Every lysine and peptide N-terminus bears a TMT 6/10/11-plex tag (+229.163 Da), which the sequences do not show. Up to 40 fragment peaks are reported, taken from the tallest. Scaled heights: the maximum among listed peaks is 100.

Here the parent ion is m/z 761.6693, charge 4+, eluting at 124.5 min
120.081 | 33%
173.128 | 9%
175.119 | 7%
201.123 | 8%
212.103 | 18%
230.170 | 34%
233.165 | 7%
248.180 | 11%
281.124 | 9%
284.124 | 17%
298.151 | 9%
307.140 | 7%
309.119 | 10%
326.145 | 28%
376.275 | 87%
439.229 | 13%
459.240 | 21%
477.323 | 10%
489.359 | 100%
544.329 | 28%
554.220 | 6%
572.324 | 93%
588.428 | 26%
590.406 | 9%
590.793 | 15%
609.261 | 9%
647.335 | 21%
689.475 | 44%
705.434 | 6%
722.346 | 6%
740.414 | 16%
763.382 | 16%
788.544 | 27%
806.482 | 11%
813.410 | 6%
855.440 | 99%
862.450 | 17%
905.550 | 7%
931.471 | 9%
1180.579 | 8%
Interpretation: DGGIPADPNNIFLSTGASDAIVTVLK
ID confidence: 90%
Mods: only the fixed ones; Monoisotopic mass: 3042.6643 Da; Mass error: -5.3 ppm; Backbone bonds with an ion: 10 of 25; Protein: Alanine aminotransferase 1 (PPP1R16A, F6ZQJ8); Position in protein: 144-169; Organism: Equus caballus
Assigned peaks: 489.359: y2; 855.440: b7; 572.324: b4; 376.275: y1; 689.475: y4; 230.170: intact tag; 120.081: Imm-F; 544.329: a4; 326.145: internal PNN; 788.544: y5; 588.428: y3; 459.240: b3; 212.103: internal PN; 284.124: internal PAD; 740.414: b6; 439.229: internal PNNI; 173.128: internal LS-CO; 609.261: internal PADPNN; 1180.579: b10; 201.123: internal LS

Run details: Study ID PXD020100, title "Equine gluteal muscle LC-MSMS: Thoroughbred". Origin (species): Equus caballus. The sample: strain: Thoroughbred; material: gluteus medius muscle; mixed groups: 5 RER-susceptible and 5 control horses in one TMT11 multiplex. Enzymatic digestion was performed using trypsin. Instrument = Q Exactive HF.